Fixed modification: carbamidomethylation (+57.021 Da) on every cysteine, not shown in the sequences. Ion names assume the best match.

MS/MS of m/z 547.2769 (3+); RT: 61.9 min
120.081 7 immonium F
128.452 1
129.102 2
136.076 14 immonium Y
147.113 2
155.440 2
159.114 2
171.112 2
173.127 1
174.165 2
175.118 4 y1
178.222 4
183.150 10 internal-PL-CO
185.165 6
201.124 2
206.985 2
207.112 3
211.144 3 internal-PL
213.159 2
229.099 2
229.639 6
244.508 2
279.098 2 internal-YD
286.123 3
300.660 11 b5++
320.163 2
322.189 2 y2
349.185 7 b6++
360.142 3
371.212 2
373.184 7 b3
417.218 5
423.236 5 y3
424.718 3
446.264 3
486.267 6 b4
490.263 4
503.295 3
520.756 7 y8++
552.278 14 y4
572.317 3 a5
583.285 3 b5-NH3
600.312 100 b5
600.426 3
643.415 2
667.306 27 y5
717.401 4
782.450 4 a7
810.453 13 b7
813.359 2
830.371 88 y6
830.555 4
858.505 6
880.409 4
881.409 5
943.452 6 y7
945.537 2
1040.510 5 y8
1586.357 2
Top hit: RDTINPLYDETFR (99%)
Mods: none | Chemical formula: C72H110N20O24 | Calculated mass: 1638.8002 Da | Explained intensity: 77% | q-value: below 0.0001 | Protein match: Synaptotagmin-like protein 4 (Sytl4, Q9R0Q1) | Protein positions: 419-431 | Neutral mass: 1638.809 Da | Order taken from the database: R1-T3

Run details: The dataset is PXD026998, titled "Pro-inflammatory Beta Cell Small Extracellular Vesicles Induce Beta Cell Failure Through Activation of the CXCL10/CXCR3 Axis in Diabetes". Species: Mus musculus. Digestion was done with trypsin. MS2 spectra: HCD, acquired on Orbitrap Fusion Lumos.